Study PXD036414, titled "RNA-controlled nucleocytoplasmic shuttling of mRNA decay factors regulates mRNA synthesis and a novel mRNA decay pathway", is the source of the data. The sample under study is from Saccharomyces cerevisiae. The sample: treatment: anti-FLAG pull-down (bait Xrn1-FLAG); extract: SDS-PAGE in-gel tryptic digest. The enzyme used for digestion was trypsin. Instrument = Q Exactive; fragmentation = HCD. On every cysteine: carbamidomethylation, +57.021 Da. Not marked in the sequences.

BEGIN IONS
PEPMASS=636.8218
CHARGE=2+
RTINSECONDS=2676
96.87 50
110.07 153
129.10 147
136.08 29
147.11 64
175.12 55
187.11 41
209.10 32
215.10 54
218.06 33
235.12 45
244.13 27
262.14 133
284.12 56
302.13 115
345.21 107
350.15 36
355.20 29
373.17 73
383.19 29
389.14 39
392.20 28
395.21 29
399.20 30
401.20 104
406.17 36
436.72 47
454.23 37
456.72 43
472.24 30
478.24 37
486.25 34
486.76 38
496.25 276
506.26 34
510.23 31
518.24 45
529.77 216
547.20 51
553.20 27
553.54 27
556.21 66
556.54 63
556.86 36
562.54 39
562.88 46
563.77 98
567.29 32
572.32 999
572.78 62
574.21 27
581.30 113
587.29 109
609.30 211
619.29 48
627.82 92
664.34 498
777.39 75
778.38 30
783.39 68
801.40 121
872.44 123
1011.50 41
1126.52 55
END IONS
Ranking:
1. VDSVAHPAPHDK (0.99)
PTMs: none | Mass error: +2.5 ppm | Intensity explained: 65% | Bonds covered: 11 of 11 | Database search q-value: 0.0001 | Protein: Nucleolar protein 12 (NOP12, Q08208) | Residues: 266-277 | Order taken from the database: none
Interpreted peaks:
| m/z | ion |
|---|---|
| 147.11 | y1 |
| 262.14 | y2 |
| 399.20 | y3 |
| 496.25 | y4 |
| 567.29 | y5 |
| 664.34 | y6 |
| 801.40 | y7 |
| 872.44 | y8 |
| 436.72 | y8++ |
| 486.25 | y9++ |
| 529.77 | y10++ |
| 587.29 | y11++ |
| 215.10 | b2 |
| 302.13 | b3 |
| 401.20 | b4 |
| 472.24 | b5 |
| 609.30 | b6 |
| 777.39 | b8 |
| 1011.50 | b10 |
| 506.26 | b10++ |
| 1126.52 | b11 |
| 563.77 | b11++ |
| 129.10 | y1-H2O |
| 244.13 | y2-H2O |
| 478.24 | y4-H2O |
| 783.39 | y7-H2O |
| 392.20 | y7-H2O++ |
| 284.12 | b3-H2O |
| 383.19 | b4-H2O |
| 454.23 | b5-H2O |
| 187.11 | a2 |
| 581.30 | a6 |
| 627.82 | prec-H2O++ |
| 209.10 | internal AH |
| 235.12 | internal HP |
| 350.15 | internal PHD |
| 373.17 | internal DSVA |
| 395.21 | internal SVAH |
| 518.24 | internal PAPHD |
| 110.07 | immonium H |
| 486.76 | y9++ isotope |